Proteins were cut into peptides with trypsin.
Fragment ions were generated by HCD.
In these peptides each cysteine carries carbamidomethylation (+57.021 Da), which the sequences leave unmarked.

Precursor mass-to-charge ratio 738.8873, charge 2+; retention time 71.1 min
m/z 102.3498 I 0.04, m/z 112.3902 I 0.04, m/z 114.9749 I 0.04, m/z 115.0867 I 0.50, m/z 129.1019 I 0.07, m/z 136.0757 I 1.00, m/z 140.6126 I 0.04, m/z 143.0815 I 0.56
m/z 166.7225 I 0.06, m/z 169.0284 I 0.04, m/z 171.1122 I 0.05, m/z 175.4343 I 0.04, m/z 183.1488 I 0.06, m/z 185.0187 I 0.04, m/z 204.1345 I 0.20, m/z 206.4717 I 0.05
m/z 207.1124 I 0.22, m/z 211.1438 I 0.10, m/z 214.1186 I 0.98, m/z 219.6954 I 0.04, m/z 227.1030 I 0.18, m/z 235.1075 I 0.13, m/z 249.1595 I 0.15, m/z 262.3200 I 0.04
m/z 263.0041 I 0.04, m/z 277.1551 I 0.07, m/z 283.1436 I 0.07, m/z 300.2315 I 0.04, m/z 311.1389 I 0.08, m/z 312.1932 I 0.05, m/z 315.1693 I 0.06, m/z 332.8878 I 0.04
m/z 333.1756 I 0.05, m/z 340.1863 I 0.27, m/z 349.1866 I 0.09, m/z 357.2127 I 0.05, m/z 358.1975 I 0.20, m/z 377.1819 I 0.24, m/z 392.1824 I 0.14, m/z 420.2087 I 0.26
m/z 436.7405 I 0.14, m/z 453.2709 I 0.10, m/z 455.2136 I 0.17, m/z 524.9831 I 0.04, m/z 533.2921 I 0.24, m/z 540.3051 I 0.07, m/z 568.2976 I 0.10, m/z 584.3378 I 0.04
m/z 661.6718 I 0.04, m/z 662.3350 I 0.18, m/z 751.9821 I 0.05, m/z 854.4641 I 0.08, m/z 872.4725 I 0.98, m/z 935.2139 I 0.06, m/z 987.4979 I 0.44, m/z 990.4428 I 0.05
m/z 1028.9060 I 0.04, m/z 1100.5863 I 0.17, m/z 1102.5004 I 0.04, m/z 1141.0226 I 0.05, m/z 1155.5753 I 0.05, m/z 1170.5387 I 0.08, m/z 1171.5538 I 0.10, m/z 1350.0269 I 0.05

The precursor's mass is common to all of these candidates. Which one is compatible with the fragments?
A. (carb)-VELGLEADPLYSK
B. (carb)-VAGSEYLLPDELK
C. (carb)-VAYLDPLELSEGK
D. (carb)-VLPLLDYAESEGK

Option: C; peptide: (carb)-VAYLDPLELSEGK.

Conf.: very strong
Fragment ions: 204.1345: y2, 333.1756: y3, 420.2087: y4, 533.2921: y5, 662.3350: y6, 872.4725: y8, 436.7405: y8^2, 987.4979: y9, 1100.5863: y10, 143.0815: b1, 214.1186: b2, 377.1819: b3, 129.1019: y1-H2O, 315.1693: y3-H2O, 854.4641: y8-H2O, 115.0867: a1, 349.1866: a3, 183.1488: PL-CO internal, 207.1124: AY-CO internal, 211.1438: PL internal, 235.1075: AY internal, 249.1595: YL-CO internal, 277.1551: YL internal, 340.1863: PLE internal, 392.1824: YLD internal, 453.2709: PLEL internal, 455.2136: DPLE internal, 540.3051: PLELS internal, 136.0757: Imm-Y